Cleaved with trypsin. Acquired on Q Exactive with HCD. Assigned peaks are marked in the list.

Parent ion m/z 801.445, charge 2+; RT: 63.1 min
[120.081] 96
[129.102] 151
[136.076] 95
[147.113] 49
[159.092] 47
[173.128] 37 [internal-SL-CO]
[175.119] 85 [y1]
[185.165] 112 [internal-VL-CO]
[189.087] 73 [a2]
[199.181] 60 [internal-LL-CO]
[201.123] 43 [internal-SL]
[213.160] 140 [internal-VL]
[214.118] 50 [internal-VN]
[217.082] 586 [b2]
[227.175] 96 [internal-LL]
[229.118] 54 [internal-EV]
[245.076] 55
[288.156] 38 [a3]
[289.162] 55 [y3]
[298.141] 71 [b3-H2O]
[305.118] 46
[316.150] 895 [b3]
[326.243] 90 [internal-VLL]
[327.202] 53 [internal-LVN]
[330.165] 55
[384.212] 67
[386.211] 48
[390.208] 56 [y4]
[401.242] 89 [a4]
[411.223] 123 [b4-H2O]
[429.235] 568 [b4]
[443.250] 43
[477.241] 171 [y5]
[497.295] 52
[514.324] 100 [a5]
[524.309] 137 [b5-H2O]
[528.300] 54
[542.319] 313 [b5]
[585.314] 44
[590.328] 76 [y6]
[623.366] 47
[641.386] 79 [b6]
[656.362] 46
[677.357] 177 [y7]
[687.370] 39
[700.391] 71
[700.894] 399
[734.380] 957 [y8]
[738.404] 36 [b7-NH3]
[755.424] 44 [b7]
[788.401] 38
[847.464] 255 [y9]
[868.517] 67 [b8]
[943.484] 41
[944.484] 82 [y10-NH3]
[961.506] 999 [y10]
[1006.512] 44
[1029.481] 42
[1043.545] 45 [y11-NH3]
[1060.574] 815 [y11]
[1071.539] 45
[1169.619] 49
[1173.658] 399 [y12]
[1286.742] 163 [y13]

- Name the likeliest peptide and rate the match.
  SEVLLVNIGSLSTGGR
Posterior probability: 0.99

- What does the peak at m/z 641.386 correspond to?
  The annotation at m/z 641.386 is b6, which stands for the first 6 residues (SEVLLV), charge 1+.